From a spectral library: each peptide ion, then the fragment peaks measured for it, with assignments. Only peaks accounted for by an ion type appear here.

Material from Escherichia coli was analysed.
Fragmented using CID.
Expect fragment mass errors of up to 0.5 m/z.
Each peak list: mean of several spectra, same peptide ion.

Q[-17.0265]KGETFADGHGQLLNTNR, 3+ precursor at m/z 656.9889
m/z 240.10 intensiteit 10 = b2; m/z 390.20 intensiteit 10 = y3; m/z 426.20 intensiteit 13 = b4; m/z 504.20 intensiteit 34 = y4; m/z 505.30 intensiteit 12 = y4 13C;
m/z 509.20 intensiteit 12 = b5-H2O; m/z 528.00 intensiteit 18 = b10++; m/z 555.50 intensiteit 100 = y10++; m/z 611.40 intensiteit 10 = b12-H2O++; m/z 612.70 intensiteit 29 = y11++;
m/z 617.30 intensiteit 39 = y5; m/z 618.30 intensiteit 14 = y5 13C; m/z 620.40 intensiteit 21 = b12++; m/z 648.50 intensiteit 52 = y12++; m/z 676.90 intensiteit 7 = b13++;
m/z 722.10 intensiteit 63 = y13++; m/z 730.40 intensiteit 28 = y6; m/z 731.40 intensiteit 9 = y6 13C; m/z 733.60 intensiteit 8 = b14++; m/z 772.50 intensiteit 85 = y14++;
m/z 842.30 intensiteit 13 = b8-H2O; m/z 860.20 intensiteit 38 = b8; m/z 861.30 intensiteit 16 = b8 13C; m/z 865.60 intensiteit 83 = y16++; m/z 915.40 intensiteit 36 = y8;
m/z 916.40 intensiteit 16 = y8 13C; m/z 1054.40 intensiteit 6 = b10
How sure: 99%

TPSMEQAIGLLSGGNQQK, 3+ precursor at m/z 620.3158
m/z 359.80 intensiteit 5 = y7++; m/z 458.30 intensiteit 12 = b9++; m/z 492.20 intensiteit 5 = y10-H2O++; m/z 514.80 intensiteit 37 = b10++; m/z 517.20 intensiteit 10 = y4;
m/z 557.20 intensiteit 9 = y5-NH3; m/z 571.40 intensiteit 100 = b11++; m/z 574.20 intensiteit 34 = y5; m/z 575.20 intensiteit 9 = y5 13C; m/z 631.30 intensiteit 27 = y6;
m/z 671.90 intensiteit 7 = b14++; m/z 701.30 intensiteit 22 = y7-NH3; m/z 702.40 intensiteit 6 = y7-NH3 13C; m/z 718.30 intensiteit 78 = y7; m/z 719.30 intensiteit 22 = y7 13C;
m/z 793.10 intensiteit 19 = b16++; m/z 831.40 intensiteit 12 = y8; m/z 856.90 intensiteit 17 = b17++; m/z 858.40 intensiteit 26 = b8; m/z 859.40 intensiteit 7 = b8 13C;
m/z 915.40 intensiteit 27 = b9; m/z 916.50 intensiteit 14 = b9 13C; m/z 1010.50 intensiteit 7 = b10-H2O; m/z 1028.50 intensiteit 45 = b10; m/z 1029.50 intensiteit 23 = b10 13C;
m/z 1141.50 intensiteit 9 = b11
How sure: 99%